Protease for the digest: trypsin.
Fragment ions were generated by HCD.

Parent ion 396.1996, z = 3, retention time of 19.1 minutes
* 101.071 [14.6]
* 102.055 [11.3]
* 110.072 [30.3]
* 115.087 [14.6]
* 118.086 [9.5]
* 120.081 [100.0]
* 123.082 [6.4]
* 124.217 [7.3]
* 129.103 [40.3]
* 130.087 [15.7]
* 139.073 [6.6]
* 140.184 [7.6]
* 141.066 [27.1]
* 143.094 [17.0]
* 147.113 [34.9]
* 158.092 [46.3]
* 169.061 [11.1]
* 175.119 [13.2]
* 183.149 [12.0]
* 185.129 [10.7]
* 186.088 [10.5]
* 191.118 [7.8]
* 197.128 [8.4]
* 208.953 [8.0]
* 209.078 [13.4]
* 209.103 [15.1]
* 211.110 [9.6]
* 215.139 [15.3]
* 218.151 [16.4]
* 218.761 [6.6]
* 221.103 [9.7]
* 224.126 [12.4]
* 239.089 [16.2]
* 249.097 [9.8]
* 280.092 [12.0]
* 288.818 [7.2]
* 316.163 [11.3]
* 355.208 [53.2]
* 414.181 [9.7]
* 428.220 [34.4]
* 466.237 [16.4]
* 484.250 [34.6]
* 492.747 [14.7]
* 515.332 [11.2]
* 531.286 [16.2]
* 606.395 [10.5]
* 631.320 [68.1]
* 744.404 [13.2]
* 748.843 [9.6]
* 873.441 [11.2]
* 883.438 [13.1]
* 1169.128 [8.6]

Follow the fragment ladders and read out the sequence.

Precursor: m/z 396.1996; charge: 3+; neutral mass: 1185.577 Da.

For the y series, read from the C-terminus and start from water plus a proton (19.018):
y1 147.113: +128.095 = K
y2 218.151: +71.038 = A
y3 355.208: +137.057 = H
y4 484.250: +129.042 = E
y5 631.320: +147.070 = F
y6 744.404: +113.084 = L/I
y7 873.441: +129.037 = E
From the end of the y ladder to the whole peptide (MH+): 313.14 = an unresolved gap

These steps get as far as (313.14 Da)ELFEHAK, leaving the gaps open. Read L as L or I.

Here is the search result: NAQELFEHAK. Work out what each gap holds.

The gap of 313.14 is NAQ, calculated 313.139.
The whole peptide comes to 1185.578 Da, against 1185.577 measured.

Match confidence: 0.99
Peak assignments:
101.071,immonium Q
102.055,immonium E
110.072,immonium H
120.081,immonium F
129.103,y1-18
130.087,y1-17
147.113,y1
158.092,a2
169.061,b2-17
186.088,b2
209.103,internal-HA
218.151,y2
316.163,y5^2
355.208,y3
428.220,y7-18^2
466.237,y4-18
484.250,y4
492.747,y8-17^2
631.320,y5
744.404,y6
873.441,y7